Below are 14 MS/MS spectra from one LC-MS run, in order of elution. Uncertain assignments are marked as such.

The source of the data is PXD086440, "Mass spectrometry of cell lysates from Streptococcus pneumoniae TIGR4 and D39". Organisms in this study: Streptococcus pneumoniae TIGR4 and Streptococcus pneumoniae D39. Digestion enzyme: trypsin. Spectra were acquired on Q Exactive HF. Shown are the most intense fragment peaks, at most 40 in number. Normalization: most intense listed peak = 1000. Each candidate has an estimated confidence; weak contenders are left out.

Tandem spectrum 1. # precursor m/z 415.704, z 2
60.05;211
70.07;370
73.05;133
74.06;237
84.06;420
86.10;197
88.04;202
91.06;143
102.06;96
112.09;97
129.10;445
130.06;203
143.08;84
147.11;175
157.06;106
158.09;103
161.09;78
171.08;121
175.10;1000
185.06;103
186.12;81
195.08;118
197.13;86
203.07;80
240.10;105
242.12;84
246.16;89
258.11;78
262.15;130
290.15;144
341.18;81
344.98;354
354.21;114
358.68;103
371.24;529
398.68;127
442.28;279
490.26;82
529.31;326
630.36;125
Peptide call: NPEEVSR
How sure: fairly high
Close rivals: none
Explained intensity: 14%
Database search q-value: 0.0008
Protein: Peptidase, M20/M25/M40 family protein (SPD_0152, A0A0H2ZLI6)
Position in protein: 273-279
Annotated peaks: 262.15 -> y_2; 490.26 -> y_4; 358.68 -> y_6^2; 158.09 -> y_1-NH3; 195.08 -> b_2-NH3; 70.07 -> immonium P; 102.06 -> immonium E; 112.09 -> immonium R-NH3

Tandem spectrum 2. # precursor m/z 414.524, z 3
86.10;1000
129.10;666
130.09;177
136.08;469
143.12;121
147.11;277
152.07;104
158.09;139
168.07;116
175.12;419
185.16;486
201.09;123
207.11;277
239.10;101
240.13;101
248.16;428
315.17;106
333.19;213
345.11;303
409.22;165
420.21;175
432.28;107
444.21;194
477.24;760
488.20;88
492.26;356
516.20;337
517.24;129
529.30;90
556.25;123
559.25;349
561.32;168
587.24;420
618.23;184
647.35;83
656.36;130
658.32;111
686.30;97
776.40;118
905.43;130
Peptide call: DRDEAVM[+15.9949]AYR
How sure: high
Close rivals: none
Explained intensity: 26%
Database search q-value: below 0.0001
Protein: DNA-directed RNA polymerase subunit beta' (rpoC, Q04IK7)
Position in protein: 519-528
Annotated peaks: 175.12 -> y_1; 409.22 -> y_3; 556.25 -> y_4; 516.20 -> b_4; 587.24 -> b_5; 686.30 -> b_6; 158.09 -> y_1-NH3; 559.25 -> a_5; 658.32 -> a_6; 136.08 -> immonium Y

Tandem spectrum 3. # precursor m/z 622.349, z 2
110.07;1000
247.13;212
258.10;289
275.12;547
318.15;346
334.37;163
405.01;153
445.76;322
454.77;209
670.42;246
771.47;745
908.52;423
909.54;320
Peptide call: TPHHTITPIAR
How sure: fairly high
Close rivals: none
Explained intensity: 77%
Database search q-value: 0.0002
Protein: Galactose-1-phosphate uridylyltransferase 2 (galT2, Q97NZ7)
Position in protein: 342-352
Annotated peaks: 670.42 -> y_6; 771.47 -> y_7; 908.52 -> y_8; 454.77 -> y_8^2; 445.76 -> y_8-H2O^2; 318.15 -> b_3-H2O; 275.12 -> int. HH; 110.07 -> immonium H

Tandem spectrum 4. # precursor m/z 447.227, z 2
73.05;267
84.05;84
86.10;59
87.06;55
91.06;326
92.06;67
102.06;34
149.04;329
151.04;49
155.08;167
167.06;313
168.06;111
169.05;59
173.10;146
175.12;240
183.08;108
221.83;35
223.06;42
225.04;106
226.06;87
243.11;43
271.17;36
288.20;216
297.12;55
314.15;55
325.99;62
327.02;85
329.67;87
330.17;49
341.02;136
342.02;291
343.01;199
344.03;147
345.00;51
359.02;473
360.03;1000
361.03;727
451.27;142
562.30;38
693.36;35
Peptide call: EANQYLR
How sure: fairly high
Close rivals: none
Explained intensity: 15%
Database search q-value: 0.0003
Protein: Sugar ABC transporter, sugar-binding protein (rafE, A0A0H2ZPT8)
Position in protein: 209-215
Annotated peaks: 175.12 -> y_1; 288.20 -> y_2; 451.27 -> y_3; 693.36 -> y_5; 271.17 -> y_2-NH3; 562.30 -> y_4-NH3; 183.08 -> b_2-H2O; 297.12 -> b_3-H2O; 102.06 -> a_1; 86.10 -> immonium L/I; 87.06 -> immonium N

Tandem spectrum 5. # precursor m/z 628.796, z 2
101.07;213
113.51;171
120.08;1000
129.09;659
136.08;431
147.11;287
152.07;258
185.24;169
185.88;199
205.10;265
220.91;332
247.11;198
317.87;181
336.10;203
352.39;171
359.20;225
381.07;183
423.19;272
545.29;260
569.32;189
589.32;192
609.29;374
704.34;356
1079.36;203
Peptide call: AGENYISVM[+15.9949]EK
How sure: fairly high
Close rivals: none
Explained intensity: 26%
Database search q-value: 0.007
Protein: Zinc-binding lipoprotein AdcA (adcA, O05703)
Position in protein: 288-298
Annotated peaks: 147.11 -> y_1; 423.19 -> y_3; 609.29 -> y_5; 545.29 -> y_5-CH4SO; 101.07 -> a_2; 136.08 -> immonium Y

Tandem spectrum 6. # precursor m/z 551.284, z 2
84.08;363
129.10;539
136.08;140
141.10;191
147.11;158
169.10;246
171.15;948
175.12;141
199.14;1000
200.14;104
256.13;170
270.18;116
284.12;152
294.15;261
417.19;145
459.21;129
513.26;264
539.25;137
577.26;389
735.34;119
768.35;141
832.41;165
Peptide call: VVAPGTPADM[+15.9949]K
How sure: high
Close rivals: none
Explained intensity: 74%
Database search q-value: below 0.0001
Protein: Acetoin dehydrogenase, E1 component, beta subunit, putative (SPD_1027, A0A0H2ZQ55)
Position in protein: 147-157
Annotated peaks: 147.11 -> y_1; 294.15 -> y_2; 577.26 -> y_5; 735.34 -> y_7; 199.14 -> b_2; 270.18 -> b_3; 129.10 -> y_1-H2O; 513.26 -> y_5-CH4SO; 171.15 -> a_2; 256.13 -> int. PGT; 284.12 -> int. PAD; 84.08 -> immonium K-NH3

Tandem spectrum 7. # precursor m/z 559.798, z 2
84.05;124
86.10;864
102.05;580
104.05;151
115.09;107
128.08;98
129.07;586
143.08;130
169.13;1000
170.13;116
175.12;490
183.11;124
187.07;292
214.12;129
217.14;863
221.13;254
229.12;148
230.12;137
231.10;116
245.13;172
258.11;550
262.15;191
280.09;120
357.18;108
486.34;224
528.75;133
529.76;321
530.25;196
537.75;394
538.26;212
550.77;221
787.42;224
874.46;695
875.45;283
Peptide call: IMSGEDVIVR
How sure: fairly high
Close rivals: none
Explained intensity: 42%
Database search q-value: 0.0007
Protein: Formate acetyltransferase (pflB, A0A0H2ZQE4)
Position in protein: 727-736
Annotated peaks: 175.12 -> y_1; 486.34 -> y_4; 787.42 -> y_7; 874.46 -> y_8; 245.13 -> b_2; 217.14 -> a_2; 84.05 -> immonium E-H2O; 86.10 -> immonium L/I; 102.05 -> immonium E; 104.05 -> immonium M

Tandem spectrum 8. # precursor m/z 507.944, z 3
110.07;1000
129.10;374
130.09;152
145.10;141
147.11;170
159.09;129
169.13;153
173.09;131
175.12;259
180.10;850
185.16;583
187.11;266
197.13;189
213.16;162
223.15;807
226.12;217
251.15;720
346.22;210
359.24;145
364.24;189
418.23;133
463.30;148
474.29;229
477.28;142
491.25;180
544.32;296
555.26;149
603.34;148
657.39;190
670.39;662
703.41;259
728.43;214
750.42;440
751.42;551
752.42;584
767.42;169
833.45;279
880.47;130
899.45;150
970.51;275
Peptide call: VLNPQHYPVDLAR
How sure: high
Close rivals: none
Explained intensity: 23%
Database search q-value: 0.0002
Protein: Nicotinate phosphoribosyltransferase (pncB, A0A0H2ZM51)
Position in protein: 450-462
Annotated peaks: 175.12 -> y_1; 359.24 -> y_3; 670.39 -> y_6; 833.45 -> y_7; 970.51 -> y_8; 213.16 -> b_2; 110.07 -> immonium H

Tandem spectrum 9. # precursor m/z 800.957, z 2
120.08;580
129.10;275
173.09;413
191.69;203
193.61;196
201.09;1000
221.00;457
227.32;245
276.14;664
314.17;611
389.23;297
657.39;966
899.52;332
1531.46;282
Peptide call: EAIFQINKPATLQK
How sure: fairly high
Close rivals: none
Explained intensity: 74%
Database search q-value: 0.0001
Protein: site-specific DNA-methyltransferase (adenine-specific) (SPD_0782, A0A0H2ZMF0)
Position in protein: 114-127
Annotated peaks: 657.39 -> y_6; 899.52 -> y_8; 201.09 -> b_2; 314.17 -> b_3; 129.10 -> y_1-H2O; 173.09 -> a_2; 276.14 -> int. FQ; 120.08 -> immonium F

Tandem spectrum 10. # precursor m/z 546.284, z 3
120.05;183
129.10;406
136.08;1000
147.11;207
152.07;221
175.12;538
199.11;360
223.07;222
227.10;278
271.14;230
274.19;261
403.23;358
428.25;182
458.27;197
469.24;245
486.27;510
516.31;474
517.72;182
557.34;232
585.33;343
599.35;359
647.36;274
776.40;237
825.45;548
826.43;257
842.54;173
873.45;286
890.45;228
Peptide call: SKGNVVYPEM[+15.9949]LVER
How sure: fairly high
Close rivals: none
Explained intensity: 49%
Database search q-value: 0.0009
Protein: Methionine--tRNA ligase (metG, P67580)
Position in protein: 313-326
Annotated peaks: 175.12 -> y_1; 403.23 -> y_3; 516.31 -> y_4; 486.27 -> b_5; 585.33 -> b_6; 599.35 -> y_5-CH4SO; 199.11 -> b_2-NH3; 469.24 -> b_5-NH3; 271.14 -> int. GNV; 136.08 -> immonium Y

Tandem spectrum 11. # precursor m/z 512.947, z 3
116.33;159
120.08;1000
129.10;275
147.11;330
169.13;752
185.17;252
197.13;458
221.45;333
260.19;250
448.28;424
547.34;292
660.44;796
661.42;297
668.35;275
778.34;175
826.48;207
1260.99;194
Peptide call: DGKESNFVLVSTLK
How sure: fairly high
Close rivals: none
Explained intensity: 55%
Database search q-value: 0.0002
Protein: Membrane lipoprotein TmpC (SPD_0739, A0A0H2ZR79)
Position in protein: 272-285
Annotated peaks: 147.11 -> y_1; 260.19 -> y_2; 448.28 -> y_4; 547.34 -> y_5; 660.44 -> y_6; 778.34 -> b_7; 129.10 -> y_1-H2O; 120.08 -> immonium F

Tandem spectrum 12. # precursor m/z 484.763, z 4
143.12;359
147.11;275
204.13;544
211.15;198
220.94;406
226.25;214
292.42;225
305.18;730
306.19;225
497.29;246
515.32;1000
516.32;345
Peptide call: VASHTLNYGHIIDPLTGK
How sure: fairly high
Close rivals: none
Explained intensity: 66%
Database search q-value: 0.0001
Protein: tRNA modification GTPase MnmE (mnmE, Q04KR8)
Position in protein: 47-64
Annotated peaks: 147.11 -> y_1; 204.13 -> y_2; 305.18 -> y_3; 515.32 -> y_5; 497.29 -> y_9^2; 143.12 -> a_2

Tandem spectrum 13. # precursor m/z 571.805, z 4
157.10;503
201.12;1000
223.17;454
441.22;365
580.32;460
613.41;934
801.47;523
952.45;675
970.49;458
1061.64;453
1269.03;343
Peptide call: GVDIEAVHFASPPYTSPGALKK
How sure: low
Close rivals: none
Annotated peaks: 613.41 -> y_6; 801.47 -> y_8; 157.10 -> b_2

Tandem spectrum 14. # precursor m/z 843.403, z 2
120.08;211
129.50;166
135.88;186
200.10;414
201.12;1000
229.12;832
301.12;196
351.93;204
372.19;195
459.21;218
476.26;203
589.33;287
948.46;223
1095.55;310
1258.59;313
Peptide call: DLAQYFTEELQNSK
How sure: fairly high
Close rivals: none
Explained intensity: 71%
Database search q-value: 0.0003
Protein: Transcription-repair-coupling factor (mfd, A0A0H2UMR6)
Position in protein: 316-329
Annotated peaks: 589.33 -> y_5; 948.46 -> y_8; 1258.59 -> y_10; 229.12 -> b_2; 459.21 -> y_4-NH3; 201.12 -> a_2; 200.10 -> int. AQ; 120.08 -> immonium F